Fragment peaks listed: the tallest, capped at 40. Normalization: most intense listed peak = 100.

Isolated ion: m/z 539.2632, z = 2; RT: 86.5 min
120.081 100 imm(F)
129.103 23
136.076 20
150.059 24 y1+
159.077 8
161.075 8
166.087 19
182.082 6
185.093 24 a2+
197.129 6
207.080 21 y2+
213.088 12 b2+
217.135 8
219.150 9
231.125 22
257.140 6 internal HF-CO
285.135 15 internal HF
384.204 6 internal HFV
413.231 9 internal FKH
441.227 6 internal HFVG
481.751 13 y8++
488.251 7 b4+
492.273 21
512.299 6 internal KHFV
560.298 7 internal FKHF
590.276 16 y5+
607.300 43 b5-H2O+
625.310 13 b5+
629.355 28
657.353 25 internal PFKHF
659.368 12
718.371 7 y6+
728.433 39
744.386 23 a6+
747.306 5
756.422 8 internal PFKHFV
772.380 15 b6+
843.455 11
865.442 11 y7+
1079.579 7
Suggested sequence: DPFKHFVGM
Posterior probability: 99%
PTMs: none; Calculated mass: 1076.5113 Da; Share of listed intensity explained: 62%; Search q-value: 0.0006; Source protein: Destrin (DSTN, P60981); Residues: 66-74; Neutral mass: 1076.512 Da; Order not shown by the fragments: none

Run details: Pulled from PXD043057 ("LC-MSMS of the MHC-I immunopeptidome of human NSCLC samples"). In terms of species, the sample is from Homo sapiens. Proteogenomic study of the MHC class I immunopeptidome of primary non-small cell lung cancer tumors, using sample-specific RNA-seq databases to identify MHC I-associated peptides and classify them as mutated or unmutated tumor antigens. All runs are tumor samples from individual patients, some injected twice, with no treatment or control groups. Conditions of this sample: material: lung tumor tissue; clinical group: non-small cell lung carcinoma; extract: MHC class I immunoprecipitation (W6/32), eluted peptides. No protease digestion was performed before the peptides were measured. Acquired on orbitrap.